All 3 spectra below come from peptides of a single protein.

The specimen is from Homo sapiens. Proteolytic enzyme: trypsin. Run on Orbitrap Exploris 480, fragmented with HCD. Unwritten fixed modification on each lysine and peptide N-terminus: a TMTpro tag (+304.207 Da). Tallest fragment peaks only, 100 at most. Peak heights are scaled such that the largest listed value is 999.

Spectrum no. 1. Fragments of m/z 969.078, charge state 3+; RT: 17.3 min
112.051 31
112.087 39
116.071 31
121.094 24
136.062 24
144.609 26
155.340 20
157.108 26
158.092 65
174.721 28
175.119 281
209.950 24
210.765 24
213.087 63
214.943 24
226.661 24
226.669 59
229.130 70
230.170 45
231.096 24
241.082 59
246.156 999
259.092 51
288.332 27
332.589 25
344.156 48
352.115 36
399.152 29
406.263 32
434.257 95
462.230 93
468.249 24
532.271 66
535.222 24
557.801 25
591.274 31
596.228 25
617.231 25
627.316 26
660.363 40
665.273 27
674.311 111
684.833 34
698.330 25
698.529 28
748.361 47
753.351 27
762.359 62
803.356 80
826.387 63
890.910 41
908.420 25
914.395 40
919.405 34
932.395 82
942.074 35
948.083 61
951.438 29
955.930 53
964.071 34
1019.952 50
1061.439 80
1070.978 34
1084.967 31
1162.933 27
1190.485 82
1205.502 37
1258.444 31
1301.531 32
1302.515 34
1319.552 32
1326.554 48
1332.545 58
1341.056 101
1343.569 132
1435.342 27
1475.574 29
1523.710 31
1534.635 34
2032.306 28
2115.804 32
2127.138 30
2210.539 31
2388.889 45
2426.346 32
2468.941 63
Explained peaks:
112.087  immonium R-NH3
157.108  y(1)-H2O
158.092  y(1)-NH3
175.119  y(1)
213.087  internal-ET-H2O
229.130  y(2)-NH3
231.096  internal-ET
241.082  internal-EE-H2O
246.156  y(2)
259.092  internal-EE
344.156  y(3)-NH3
406.263  a(1)
434.257  b(1)
462.230  y(4)
532.271  b(6)++
591.274  y(5)
660.363  b(3)-NH3
674.311  y(6)-CH4SO
698.330  b(9)++
753.351  b(10)-H2O++
762.359  b(10)++
803.356  y(7)-CH4SO
826.387  b(11)++
890.910  b(12)++
932.395  y(8)-CH4SO
1019.952  b(14)++
1061.439  y(9)-CH4SO
1190.485  y(10)-CH4SO
1523.710  b(10)
Candidates, best first:
1. ESRQEEMNSQQEEEEM[Oxidation]ETDAR	0.99

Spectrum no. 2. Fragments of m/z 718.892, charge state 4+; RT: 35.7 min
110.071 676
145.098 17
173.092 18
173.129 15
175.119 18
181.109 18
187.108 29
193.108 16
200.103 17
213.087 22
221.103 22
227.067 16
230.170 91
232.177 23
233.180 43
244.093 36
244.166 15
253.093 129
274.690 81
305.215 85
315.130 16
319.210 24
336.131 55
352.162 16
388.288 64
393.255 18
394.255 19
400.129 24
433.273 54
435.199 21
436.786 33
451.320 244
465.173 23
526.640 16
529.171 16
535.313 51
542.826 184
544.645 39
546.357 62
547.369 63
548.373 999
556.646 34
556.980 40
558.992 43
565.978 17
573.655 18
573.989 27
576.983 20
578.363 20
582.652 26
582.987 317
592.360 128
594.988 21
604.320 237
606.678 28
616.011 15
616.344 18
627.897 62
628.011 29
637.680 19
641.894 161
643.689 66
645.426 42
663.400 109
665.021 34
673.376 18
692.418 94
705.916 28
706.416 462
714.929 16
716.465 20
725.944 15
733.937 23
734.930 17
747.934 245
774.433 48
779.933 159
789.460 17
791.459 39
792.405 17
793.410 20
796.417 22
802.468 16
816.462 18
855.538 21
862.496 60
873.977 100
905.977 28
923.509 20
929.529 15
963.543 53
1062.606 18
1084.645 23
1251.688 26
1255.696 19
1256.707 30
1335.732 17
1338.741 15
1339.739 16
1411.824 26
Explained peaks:
110.071  immonium H
145.098  internal-TA-CO
173.092  internal-TA
200.103  internal-AQ
213.087  internal-PD
244.093  internal-QD
253.093  internal-HD
274.690  y(2)++
305.215  tag ion
315.130  internal-AQD
352.162  internal-HDV
400.129  internal-M[Oxidation]HD
433.273  b(1)
436.786  b(5)++
451.320  y(1)
529.171  internal-EM[Oxidation]HD
542.826  b(7)++
546.357  b(2)
548.373  y(2)
565.978  b(12)+++
592.360  b(8)++
604.320  b(13)+++
641.894  b(9)++
645.426  b(3)
663.400  y(3)
706.416  b(10)++
716.465  b(4)
774.433  y(4)-NH3
779.933  b(11)++
791.459  y(4)
855.538  b(5)-NH3
862.496  y(5)
905.977  b(13)++
963.543  y(6)
1062.606  y(7)
1084.645  b(7)
1411.824  b(10)
Candidates, best first:
1. QLVARPDVVEM[Oxidation]HDVTAQDPK	0.99

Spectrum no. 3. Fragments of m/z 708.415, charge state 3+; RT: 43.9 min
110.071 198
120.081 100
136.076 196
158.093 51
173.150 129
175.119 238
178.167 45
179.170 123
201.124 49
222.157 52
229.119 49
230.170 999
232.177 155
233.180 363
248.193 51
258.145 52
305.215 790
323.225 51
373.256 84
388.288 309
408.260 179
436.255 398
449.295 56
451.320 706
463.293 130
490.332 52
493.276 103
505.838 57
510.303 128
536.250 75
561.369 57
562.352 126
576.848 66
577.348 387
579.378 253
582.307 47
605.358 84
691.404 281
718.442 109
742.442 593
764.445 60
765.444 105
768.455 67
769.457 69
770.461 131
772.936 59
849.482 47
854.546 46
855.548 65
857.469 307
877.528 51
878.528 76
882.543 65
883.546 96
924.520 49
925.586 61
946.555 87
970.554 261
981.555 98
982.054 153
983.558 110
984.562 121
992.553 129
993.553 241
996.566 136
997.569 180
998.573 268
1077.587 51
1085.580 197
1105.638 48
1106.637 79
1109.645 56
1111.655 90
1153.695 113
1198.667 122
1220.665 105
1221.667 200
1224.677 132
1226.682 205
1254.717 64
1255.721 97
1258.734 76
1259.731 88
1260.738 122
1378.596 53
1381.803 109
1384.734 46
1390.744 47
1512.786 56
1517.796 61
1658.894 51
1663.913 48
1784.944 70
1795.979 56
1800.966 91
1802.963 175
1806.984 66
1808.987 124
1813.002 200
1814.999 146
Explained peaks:
136.076  immonium Y
305.215  tag ion
408.260  a(1)
436.255  b(1)
451.320  y(1)
463.293  b(3)++
493.276  b(2)
561.369  y(2)-H2O
562.352  y(2)-NH3
577.348  b(5)++
579.378  y(2)
691.404  b(7)++
718.442  internal-GKID
742.442  y(3)
772.936  b(8)++
857.469  y(4)
925.586  b(3)
970.554  y(5)
1085.580  y(6)
1153.695  b(5)
1198.667  y(7)
1381.803  b(7)
Candidates, best first:
1. MGKIDIDYQK	0.99

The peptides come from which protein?
Splicing factor 3B subunit 2 (SF3B2, Q13435).

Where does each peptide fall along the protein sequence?
ESRQEEMNSQQEEEEMETDAR (281-301), QLVARPDVVEMHDVTAQDPK (467-486), MGKIDIDYQK (561-570).

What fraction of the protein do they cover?
Sequence coverage: 51/895 residues, 6%.